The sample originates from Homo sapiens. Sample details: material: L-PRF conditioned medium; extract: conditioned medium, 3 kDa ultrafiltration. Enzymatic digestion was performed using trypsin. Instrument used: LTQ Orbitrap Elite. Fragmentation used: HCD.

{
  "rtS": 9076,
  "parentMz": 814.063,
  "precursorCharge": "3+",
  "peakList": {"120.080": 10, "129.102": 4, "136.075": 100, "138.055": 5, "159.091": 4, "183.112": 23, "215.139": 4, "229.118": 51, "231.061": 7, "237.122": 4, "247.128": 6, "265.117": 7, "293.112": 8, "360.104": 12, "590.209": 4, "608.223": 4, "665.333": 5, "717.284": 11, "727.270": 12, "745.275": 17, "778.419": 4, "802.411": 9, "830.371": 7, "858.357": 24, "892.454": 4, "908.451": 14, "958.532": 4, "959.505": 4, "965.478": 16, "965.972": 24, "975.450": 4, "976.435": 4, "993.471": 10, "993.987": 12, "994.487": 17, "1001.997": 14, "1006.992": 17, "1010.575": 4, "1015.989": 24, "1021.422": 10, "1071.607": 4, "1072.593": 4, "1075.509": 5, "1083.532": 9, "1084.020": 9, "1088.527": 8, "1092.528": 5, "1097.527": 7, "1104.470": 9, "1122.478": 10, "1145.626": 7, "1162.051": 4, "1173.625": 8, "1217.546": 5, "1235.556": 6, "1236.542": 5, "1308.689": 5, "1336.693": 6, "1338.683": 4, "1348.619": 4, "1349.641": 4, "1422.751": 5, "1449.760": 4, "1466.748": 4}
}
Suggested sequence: DDEFTHLYTLIVRPDNTYEV
Conf.: 99%
Next best: none found
PTMs: none
Theoretical neutral mass: 2439.1594 Da
Intensity explained: 73%
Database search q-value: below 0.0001
Protein match: Calreticulin (CALR, P27797)
Organism: Homo sapiens
Precursor neutral mass: 2439.167 Da
Termini: one end was not made by the enzyme
Order not shown by the fragments: F4-T5, P14-D15
Peak labels: 120.08: imm(F), 136.08: imm(Y), 215.14: int(TL), 229.12: y2-H2O, 231.06: b2, 237.12: int(YT-CO), 247.13: y2, 265.12: int(YT), 293.11: int(YE), 360.10: b3, 590.21: b5-H2O, 608.22: b5, 717.28: a6, 727.27: b6-H2O, 745.28: b6, 802.41: b13++, 830.37: a7, 858.36: b7, 908.45: b15++, 965.48: b16++, 965.97: b16++ M+1, 975.45: y8-H2O, 976.44: y8-NH3, 993.47: y8, 1006.99: b17-H2O++, 1015.99: b17++, 1021.42: b8, 1075.51: y9-NH3, 1088.53: b18-H2O++, 1092.53: y9, 1097.53: b18++, 1104.47: b9-H2O, 1122.48: b9, 1162.05: b19++, 1217.55: b10-H2O, 1235.56: b10, 1348.62: b11